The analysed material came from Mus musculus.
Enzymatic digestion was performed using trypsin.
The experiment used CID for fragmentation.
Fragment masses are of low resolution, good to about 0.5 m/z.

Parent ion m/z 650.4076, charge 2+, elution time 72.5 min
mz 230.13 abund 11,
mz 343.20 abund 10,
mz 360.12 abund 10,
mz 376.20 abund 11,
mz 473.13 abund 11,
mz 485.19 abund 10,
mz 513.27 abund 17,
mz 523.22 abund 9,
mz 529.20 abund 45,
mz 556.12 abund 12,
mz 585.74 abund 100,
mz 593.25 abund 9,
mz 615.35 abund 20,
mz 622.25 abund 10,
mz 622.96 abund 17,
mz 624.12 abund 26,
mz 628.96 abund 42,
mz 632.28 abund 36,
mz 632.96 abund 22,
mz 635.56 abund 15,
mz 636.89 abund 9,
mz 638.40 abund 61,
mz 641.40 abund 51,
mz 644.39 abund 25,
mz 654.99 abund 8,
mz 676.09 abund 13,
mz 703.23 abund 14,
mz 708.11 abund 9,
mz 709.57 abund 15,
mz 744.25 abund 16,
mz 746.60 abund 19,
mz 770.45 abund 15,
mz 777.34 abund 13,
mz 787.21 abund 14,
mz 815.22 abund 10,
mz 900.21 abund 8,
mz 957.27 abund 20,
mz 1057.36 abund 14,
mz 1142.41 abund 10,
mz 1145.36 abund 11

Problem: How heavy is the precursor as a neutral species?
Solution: 1298.801 Da, which is the difference m/z − 1.00728 multiplied by 2.

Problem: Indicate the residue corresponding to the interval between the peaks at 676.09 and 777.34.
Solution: The residue mass of threonine (T) is 101.05, which matches the gap of 101.25.

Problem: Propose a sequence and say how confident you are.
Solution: [+229.1629]-LGLYTFK[+229.1629], almost certain, 99%

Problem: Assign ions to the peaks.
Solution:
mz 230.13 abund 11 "n/a",
mz 343.20 abund 10 "b1",
mz 360.12 abund 10 "n/a",
mz 376.20 abund 11 "y1",
mz 473.13 abund 11 "n/a",
mz 485.19 abund 10 "a3",
mz 513.27 abund 17 "b3",
mz 523.22 abund 9 "y2",
mz 529.20 abund 45 "n/a",
mz 556.12 abund 12 "n/a",
mz 585.74 abund 100 "n/a",
mz 593.25 abund 9 "n/a",
mz 615.35 abund 20 "n/a",
mz 622.25 abund 10 "n/a",
mz 622.96 abund 17 "n/a",
mz 624.12 abund 26 "y3",
mz 628.96 abund 42 "n/a",
mz 632.28 abund 36 "n/a",
mz 632.96 abund 22 "n/a",
mz 635.56 abund 15 "n/a",
mz 636.89 abund 9 "n/a",
mz 638.40 abund 61 "n/a",
mz 641.40 abund 51 "precursor-H2O(2+)",
mz 644.39 abund 25 "n/a",
mz 654.99 abund 8 "n/a",
mz 676.09 abund 13 "b4",
mz 703.23 abund 14 "n/a",
mz 708.11 abund 9 "n/a",
mz 709.57 abund 15 "n/a",
mz 744.25 abund 16 "n/a",
mz 746.60 abund 19 "n/a",
mz 770.45 abund 15 "n/a",
mz 777.34 abund 13 "b5",
mz 787.21 abund 14 "y4",
mz 815.22 abund 10 "n/a",
mz 900.21 abund 8 "y5",
mz 957.27 abund 20 "y6",
mz 1057.36 abund 14 "n/a",
mz 1142.41 abund 10 "n/a",
mz 1145.36 abund 11 "n/a"

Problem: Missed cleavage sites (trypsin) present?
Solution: No site was missed.

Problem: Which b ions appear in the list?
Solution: b1, b3, b4 and b5.

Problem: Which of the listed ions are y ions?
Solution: y1, y2, y3, y4, y5 and y6.

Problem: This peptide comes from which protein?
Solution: Bifunctional heparan sulfate N-deacetylase/N-sulfotransferase 1 (Ndst1, Q3UHN9), residues 538 to 544.